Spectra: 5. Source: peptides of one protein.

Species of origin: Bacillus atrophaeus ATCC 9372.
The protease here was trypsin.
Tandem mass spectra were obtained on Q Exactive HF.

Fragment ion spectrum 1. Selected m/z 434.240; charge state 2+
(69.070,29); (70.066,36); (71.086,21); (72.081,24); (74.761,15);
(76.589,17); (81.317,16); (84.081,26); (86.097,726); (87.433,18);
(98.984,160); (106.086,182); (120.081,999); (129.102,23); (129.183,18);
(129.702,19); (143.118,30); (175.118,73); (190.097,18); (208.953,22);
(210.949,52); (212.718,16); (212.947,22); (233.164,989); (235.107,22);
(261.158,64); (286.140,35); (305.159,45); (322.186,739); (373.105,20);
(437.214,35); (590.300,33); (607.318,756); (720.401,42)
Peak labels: y1 +R (175.12) | y2 +F (322.19) | y3 +D (437.21) | y5 +GI (607.32) | y6 +I (720.40) | b2 +FI (261.16) | y2-NH3 (305.16) | a2 (233.16) | int GID (286.14) | imm L/I (86.10) | imm F (120.08)
Proposed peptides: {"FIGIDFR": 0.99}

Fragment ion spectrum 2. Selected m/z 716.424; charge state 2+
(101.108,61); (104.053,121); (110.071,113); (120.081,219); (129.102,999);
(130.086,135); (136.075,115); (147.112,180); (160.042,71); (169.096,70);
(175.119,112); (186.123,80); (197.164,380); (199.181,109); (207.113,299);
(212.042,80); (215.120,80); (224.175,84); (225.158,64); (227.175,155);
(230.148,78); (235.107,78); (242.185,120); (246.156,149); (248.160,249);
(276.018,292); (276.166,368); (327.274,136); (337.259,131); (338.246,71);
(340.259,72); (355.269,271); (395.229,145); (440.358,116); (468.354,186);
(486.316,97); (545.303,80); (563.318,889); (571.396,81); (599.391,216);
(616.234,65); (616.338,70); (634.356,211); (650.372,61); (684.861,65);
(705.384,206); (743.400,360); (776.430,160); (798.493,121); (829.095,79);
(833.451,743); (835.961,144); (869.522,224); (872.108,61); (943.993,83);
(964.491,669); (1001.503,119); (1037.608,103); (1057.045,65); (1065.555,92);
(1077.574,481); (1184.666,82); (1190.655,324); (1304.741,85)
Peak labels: y1 +K (147.11) | y2 +T (248.16) | y3 +F (395.23) | y5 +PA (563.32) | y6 +A (634.36) | y7 +A (705.38) | y8 +A (776.43) | y9 +G (833.45) | y10 +M (964.49) | y11 +L (1077.57) | y12 +I (1190.66) | b2 +KL (242.19) | b3 +I (355.27) | b4 +L (468.35) | b5 +M (599.39) | b8 +GAA (798.49) | b9 +A (869.52) | b11 +PA (1037.61) | b12 +F (1184.67) | y1-H2O (129.10) | y1-NH3 (130.09) | y2-H2O (230.15) | y5-H2O (545.30) | y6-H2O (616.34) | b2-H2O (224.18) | b2-NH3 (225.16) | b3-H2O (337.26) | b3-NH3 (338.25) | a1 (101.11) | a3 (327.27) | a4 (440.36) | a5 (571.40) | int AP (169.10) | int LI-CO (199.18) | int LI (227.18) | int LIL (340.26) | imm M (104.05) | imm F (120.08)
Proposed peptides: {"KLILMGAAAPAFTK": 0.99}

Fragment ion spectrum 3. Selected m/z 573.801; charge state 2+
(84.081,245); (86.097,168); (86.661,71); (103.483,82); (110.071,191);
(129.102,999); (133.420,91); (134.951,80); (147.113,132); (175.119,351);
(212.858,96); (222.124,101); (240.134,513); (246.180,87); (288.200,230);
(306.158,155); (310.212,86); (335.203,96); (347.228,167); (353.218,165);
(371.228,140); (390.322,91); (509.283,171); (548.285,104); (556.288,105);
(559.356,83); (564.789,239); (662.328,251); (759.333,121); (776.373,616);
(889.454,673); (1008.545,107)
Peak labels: y1 +R (175.12) | y2 +M (306.16) | y4 +EI (548.29) | y5 +N (662.33) | y6 +N (776.37) | y7 +L (889.45) | y8++ +K (509.28) | b3 +EKL (371.23) | b2-H2O (240.13) | b3-H2O (353.22) | p-H2O++ (564.79) | imm K-NH3 (84.08) | imm L/I (86.10)
Proposed peptides: {"EKLNNEIMR": 0.99}

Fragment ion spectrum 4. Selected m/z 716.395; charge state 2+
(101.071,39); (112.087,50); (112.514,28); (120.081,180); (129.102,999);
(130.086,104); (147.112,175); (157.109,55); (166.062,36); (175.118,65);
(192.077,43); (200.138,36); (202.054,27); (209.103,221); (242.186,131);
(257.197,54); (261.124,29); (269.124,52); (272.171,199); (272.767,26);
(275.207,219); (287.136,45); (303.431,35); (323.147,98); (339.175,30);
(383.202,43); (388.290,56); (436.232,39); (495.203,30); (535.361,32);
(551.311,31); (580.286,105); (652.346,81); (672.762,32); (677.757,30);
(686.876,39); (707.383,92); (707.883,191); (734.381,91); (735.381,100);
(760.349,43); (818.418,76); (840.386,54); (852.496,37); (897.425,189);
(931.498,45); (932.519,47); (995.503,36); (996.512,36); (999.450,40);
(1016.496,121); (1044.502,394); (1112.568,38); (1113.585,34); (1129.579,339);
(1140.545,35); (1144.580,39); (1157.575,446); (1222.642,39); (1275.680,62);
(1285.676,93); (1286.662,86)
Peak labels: y1 +K (147.11) | y2 +K (275.21) | y3 +L (388.29) | y4 +F (535.36) | y7 +PYG (852.50) | y10 +PYY (1275.68) | b4 (580.29) | b5++ +P (339.18) | b7 +YG (897.43) | b8 +F (1044.50) | b9 +L (1157.58) | b10 +K (1285.68) | y1-H2O (129.10) | y1-NH3 (130.09) | y2-H2O (257.20) | b9-NH3 (1140.55) | a8 (1016.50) | a9 (1129.58) | p-H2O++ (707.38) | p-NH3++ (707.88) | imm R-NH3 (112.09) | imm F (120.08)
Proposed peptides: {"RPYYPYGFLKK": 0.99}
Looks chimeric with: AHNILM[Oxidation]PTFSQR (2+, m/z 715.87): y1 (175.12) | b2 (209.10) | b3 (323.15) | b4 (436.23) | y6 (735.38) | y8 (995.50)

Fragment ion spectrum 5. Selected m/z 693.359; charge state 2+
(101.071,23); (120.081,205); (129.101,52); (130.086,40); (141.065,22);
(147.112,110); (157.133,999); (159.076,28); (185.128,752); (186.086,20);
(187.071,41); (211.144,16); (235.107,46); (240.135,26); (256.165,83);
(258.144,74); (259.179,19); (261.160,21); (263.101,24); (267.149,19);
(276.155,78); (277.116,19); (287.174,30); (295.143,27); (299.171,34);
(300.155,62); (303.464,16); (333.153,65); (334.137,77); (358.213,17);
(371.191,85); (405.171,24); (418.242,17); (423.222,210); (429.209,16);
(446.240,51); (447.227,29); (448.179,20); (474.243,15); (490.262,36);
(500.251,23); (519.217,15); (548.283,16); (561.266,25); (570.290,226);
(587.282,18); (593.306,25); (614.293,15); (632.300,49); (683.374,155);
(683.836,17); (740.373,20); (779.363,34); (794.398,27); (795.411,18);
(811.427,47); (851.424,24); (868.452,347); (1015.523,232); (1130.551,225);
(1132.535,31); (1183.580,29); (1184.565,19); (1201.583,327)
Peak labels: y1 +K (147.11) | y2 +E (276.16) | y3 +F (423.22) | y4 +F (570.29) | y5 +L (683.37) | y6 +Q (811.43) | y7 +G (868.45) | y8 +F (1015.52) | y9 +D (1130.55) | y10 +A (1201.58) | b2 +AL (185.13) | b3 +A (256.17) | b4 +D (371.19) | y1-H2O (129.10) | y1-NH3 (130.09) | y2-H2O (258.14) | y6-NH3 (794.40) | y7-NH3 (851.42) | y10-H2O (1183.58) | y10-NH3 (1184.57) | b5-H2O (500.25) | a2 (157.13) | int AD-CO (159.08) | int GQ (186.09) | int AD (187.07) | int DF-CO (235.11) | int LF (261.16) | int DF (263.10) | int FF-CO (267.15) | int FE (277.12) | int FF (295.14) | int GQL (299.17) | int LAD (300.16) | int FGQ (333.15) | int ADF (334.14) | int FGQL (446.24) | int DFGQ (448.18) | imm Q (101.07) | imm F (120.08)
Proposed peptides: {"ALADFGQLFFEK": 0.99}

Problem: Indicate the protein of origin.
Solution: Hydrolase (BATR1942_03085, A0ABN3Z6U3).

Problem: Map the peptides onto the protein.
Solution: FIGIDFR (51-57), KLILMGAAAPAFTK (116-129), RPYYPYGFLKK (130-140), ALADFGQLFFEK (156-167), EKLNNEIMR (256-264).

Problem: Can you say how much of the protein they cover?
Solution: That is 53 of 267 residues, so 20%.